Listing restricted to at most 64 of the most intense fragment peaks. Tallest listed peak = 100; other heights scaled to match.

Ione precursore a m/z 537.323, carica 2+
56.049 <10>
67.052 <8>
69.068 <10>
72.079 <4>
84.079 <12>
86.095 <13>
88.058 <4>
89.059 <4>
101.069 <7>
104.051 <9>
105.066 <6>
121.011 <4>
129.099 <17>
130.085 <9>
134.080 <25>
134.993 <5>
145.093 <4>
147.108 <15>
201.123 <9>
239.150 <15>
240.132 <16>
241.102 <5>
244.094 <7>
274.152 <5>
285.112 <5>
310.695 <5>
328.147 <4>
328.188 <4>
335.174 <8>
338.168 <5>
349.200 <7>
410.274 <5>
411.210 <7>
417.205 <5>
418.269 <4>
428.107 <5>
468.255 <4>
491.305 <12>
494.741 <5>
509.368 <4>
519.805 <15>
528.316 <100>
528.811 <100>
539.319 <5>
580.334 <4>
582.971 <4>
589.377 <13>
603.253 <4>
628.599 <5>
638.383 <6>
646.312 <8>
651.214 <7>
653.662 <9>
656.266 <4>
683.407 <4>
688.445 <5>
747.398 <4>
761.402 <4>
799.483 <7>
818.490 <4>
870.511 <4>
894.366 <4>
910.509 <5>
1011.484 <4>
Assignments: 589.377 = y5, 688.445 = y6 +V, 683.407 = b6, 130.085 = y1-NH3, 799.483 = y7-H2O, 239.150 = b2-H2O, 240.132 = b2-NH3, 910.509 = b8-NH3, 101.069 = a1, 528.316 = precursor-H2O^2, 528.811 = precursor-NH3^2, 328.188 = int(EVV), 72.079 = immonium V, 86.095 = immonium L/I, 104.051 = immonium M
First choice: QKEVVVLMK, probability 0.90
Modified residues: none
Explained intensity: 48%
Bonds covered: 3 of 8
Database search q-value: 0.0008
Order not shown by the fragments: Q1-E3, L7-K9

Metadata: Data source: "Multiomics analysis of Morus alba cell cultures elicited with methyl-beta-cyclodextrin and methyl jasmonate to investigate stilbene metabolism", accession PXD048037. Sample origin: Morus alba. Recorded for this sample: material: suspension culture cells; extract: total protein, phenol extraction, tryptic digest. Proteolysis was carried out with trypsin. Instrument: 6550 iFunnel Q-TOF LC/MS; fragmentation: CID.